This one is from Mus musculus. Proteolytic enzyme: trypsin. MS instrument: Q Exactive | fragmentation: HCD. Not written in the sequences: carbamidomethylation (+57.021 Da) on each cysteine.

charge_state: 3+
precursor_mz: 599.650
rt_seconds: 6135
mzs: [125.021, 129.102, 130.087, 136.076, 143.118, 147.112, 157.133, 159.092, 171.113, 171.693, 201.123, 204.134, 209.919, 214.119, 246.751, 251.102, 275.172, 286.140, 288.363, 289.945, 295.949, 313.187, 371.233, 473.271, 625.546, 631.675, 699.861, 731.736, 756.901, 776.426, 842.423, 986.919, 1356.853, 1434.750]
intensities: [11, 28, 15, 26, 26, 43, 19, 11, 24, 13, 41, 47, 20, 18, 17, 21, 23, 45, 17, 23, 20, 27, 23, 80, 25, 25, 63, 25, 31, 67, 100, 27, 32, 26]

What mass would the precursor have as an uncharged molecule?
1795.928 Da = 3 × (m/z − 1.00728).

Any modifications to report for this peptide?
No, nothing to report.

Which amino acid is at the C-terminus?
K = lysine.

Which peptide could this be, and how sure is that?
{"LGDICFSLRYVPTAGK": "secure"}

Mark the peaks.
  147.112 y1
  204.134 y2
  275.172 y3
  473.271 y5
  699.861 y12(2+)
  842.423 y15(2+)
  171.113 b2
  286.140 b3
  129.102 y1-18
  130.087 y1-17
  143.118 a2
  201.123 SL internal
  136.076 imm. Y

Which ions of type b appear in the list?
b2 and b3.

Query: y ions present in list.
y1, y2, y3, y5, y12 and y15.